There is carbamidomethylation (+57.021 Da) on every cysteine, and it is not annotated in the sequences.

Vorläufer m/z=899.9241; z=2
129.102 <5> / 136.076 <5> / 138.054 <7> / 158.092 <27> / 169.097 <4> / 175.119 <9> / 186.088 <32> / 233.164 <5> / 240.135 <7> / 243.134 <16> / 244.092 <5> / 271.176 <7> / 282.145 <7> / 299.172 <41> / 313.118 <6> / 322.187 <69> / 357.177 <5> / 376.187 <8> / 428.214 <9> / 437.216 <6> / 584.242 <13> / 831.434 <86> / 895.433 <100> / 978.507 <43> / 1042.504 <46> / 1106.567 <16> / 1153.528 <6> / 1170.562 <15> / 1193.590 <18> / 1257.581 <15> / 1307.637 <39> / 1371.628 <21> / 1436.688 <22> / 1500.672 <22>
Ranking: {"NALENSQFPTIM[+15.9949]DFR": 0.99}
Explained intensity: 94%
Bond coverage: 11 of 14
Ions assigned:
- 175.12: y1 +R
- 322.19: y2 +F
- 437.22: y3 +D
- 584.24: y4 +M[+15.9949]
- 895.43: y7 +PTI
- 1042.50: y8 +F
- 1170.56: y9 +Q
- 1257.58: y10 +S
- 1371.63: y11 +N
- 1500.67: y12 +E
- 186.09: b2 +NA
- 299.17: b3 +L
- 428.21: b4 +E
- 831.43: y7-CH4SO
- 978.51: y8-CH4SO
- 1106.57: y9-CH4SO
- 1153.53: y9-NH3
- 1193.59: y10-CH4SO
- 1307.64: y11-CH4SO
- 1436.69: y12-CH4SO
- 282.15: b3-NH3
- 158.09: a2
- 271.18: a3
- 243.13: LE internal
- 244.09: EN internal
- 357.18: LEN internal

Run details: Cleaved with trypsin. The experiment used Q Exactive Plus as its mass spectrometer.